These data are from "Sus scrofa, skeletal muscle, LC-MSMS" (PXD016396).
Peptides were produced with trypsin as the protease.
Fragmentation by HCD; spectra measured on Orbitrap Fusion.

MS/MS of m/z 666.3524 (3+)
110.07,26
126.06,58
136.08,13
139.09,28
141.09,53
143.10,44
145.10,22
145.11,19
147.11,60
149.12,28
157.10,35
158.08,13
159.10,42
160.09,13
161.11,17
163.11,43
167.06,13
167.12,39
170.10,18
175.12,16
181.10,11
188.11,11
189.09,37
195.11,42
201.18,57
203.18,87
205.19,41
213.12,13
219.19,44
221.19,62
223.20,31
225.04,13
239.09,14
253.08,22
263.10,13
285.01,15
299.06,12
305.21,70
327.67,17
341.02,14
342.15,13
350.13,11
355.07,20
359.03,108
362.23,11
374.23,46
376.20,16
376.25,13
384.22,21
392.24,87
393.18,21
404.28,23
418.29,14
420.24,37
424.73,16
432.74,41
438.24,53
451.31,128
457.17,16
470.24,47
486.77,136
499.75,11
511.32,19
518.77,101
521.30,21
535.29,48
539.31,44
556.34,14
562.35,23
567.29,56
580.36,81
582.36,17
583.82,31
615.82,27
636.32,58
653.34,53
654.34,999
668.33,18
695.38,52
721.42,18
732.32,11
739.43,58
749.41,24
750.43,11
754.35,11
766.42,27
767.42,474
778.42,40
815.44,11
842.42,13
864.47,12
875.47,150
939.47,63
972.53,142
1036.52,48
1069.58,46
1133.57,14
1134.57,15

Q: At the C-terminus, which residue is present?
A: Lysine (K)

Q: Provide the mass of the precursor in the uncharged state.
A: 1996.035 Da = 3 × (m/z − 1.00728).

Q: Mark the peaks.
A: 167.12 is int PP-CO, 195.11 is int PP, 263.10 is int FD, 392.24 is b1, 438.24 is y5-CH4SO^2+, 451.31 is y1, 457.17 is int PPM(ox)D, 470.24 is y5^2+, 486.77 is y6-CH4SO^2+, 511.32 is a2, 518.77 is y6^2+, 521.30 is b2-H2O, 535.29 is y7-CH4SO^2+, 539.31 is b2, 562.35 is y2-H2O, 567.29 is y7^2+, 580.36 is y2, 583.82 is y8-CH4SO^2+, 615.82 is y8^2+, 636.32 is b3-H2O, 654.34 is b3, 695.38 is y3, 739.43 is a4, 749.41 is b4-H2O, 767.42 is b4, 778.42 is y4-CH4SO, 842.42 is y4, 864.47 is b5, 875.47 is y5-CH4SO, 939.47 is y5, 972.53 is y6-CH4SO, 1036.52 is y6, 1069.58 is y7-CH4SO, 1133.57 is y7, 1134.57 is y7 isotope

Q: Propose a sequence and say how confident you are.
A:
* (itraq8)-SFDIPPPPM(ox)DEK(itraq8) [99%]